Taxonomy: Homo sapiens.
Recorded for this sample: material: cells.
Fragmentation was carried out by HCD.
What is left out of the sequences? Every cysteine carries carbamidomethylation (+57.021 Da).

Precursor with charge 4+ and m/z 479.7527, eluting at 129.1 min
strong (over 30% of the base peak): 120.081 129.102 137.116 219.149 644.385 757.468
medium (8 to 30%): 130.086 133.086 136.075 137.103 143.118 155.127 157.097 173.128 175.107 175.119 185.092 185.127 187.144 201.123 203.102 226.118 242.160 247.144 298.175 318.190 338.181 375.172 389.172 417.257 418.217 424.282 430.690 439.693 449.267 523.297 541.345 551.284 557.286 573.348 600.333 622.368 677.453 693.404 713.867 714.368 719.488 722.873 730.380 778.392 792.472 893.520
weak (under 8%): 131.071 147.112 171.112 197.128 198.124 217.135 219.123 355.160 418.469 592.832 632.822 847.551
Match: FVPQEMGPHTVAVKYRG
How sure: 0.99
Close rivals: none found
Explained intensity: 38%
Bonds covered: 8 of 16
Protein: Filamin-C (FLNC, Q14315)
Protein positions: 2278-2294
Species: Homo sapiens
Observed mass: 1914.982 Da
Residues whose order the peaks leave open: F1-V2, P3-Q4, E5-M6, G7-H9, K14-G17
Labelled peaks:
120.08 Imm-F
136.08 Imm-Y
175.11 y4+++
219.15 a2
247.14 b2
338.18 int HTV
355.16 int PQE
418.22 y15++++
418.47 y15++++ iso1
523.30 y4
557.29 y15+++
592.83 y11++
622.37 y5
693.40 y6
713.87 y13-H2O++
714.37 y13-H2O++ iso1
722.87 y13++
778.39 y14-NH3++
792.47 y7
893.52 y8